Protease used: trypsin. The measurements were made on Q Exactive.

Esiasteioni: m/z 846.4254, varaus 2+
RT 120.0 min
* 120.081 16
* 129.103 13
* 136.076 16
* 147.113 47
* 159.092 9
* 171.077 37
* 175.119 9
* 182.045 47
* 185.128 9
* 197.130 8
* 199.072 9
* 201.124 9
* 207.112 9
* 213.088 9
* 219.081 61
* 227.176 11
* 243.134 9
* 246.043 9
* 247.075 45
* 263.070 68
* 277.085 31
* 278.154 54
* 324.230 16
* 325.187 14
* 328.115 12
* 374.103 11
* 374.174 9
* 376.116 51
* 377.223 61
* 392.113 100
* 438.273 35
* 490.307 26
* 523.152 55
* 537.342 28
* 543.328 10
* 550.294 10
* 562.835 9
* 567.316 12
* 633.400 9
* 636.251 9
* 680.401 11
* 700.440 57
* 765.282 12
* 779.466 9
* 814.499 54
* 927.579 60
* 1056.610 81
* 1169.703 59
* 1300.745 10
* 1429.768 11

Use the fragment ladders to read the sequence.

Precursor: m/z 846.4254; charge: 2+; neutral mass: 1690.836 Da.

We read the y series from the C-terminus, starting from water plus a proton (19.018):
y1 147.113: +128.095 = K
y2 278.154: +131.041 = M
y3 377.223: +99.069 = V
y4 490.307: +113.084 = L/I
y6 700.440: +210.133 = a gap (could be L/I + P, in either order)
y7 814.499: +114.059 = N
y8 927.579: +113.080 = L/I
y9 1056.610: +129.031 = E
y10 1169.703: +113.093 = L/I
y11 1300.745: +131.042 = M
The last y ion falls 391.10 short of MH+, which corresponds to a gap, not read here

In the b series, reading runs from the N-terminus and begins at a proton (1.007):
b2 263.070: +262.063 = a gap (could be D + M(+15.99), or M + M, in either order)
b3 392.113: +129.043 = E
b4 523.152: +131.039 = M
b6 765.282: +242.130 = a gap (could be E + L/I, or K + N, in either order)

The steps fix [262.063 Da]EMLELN[210.133 Da]LVMK, where a mass stands for residues that they leave open. I and L are not distinguished.

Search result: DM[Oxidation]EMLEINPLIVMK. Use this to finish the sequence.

Gap 262.063 -> DM[Oxidation] (262.062)
Gap 210.133 -> PL (210.137)
Whole peptide: calculated 1690.834 Da, measured 1690.836.

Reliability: fairly high
Peak annotations: y1-H2O 129.103, y1 147.113, b2-CH4SO 199.072, int. LI 227.176, int. LE 243.134, b2 263.070, int. M[Oxidation]E 277.085, y2 278.154, int. PLI 324.230, int. INP 325.187, b3-CH4SO 328.115, b3-H2O 374.103, int. EML 374.174, y3 377.223, b3 392.113, int. INPL 438.273, y4 490.307, b4 523.152, y6 700.440, b6 765.282, y7 814.499, y8 927.579, y9 1056.610, y10 1169.703, y11 1300.745, y12 1429.768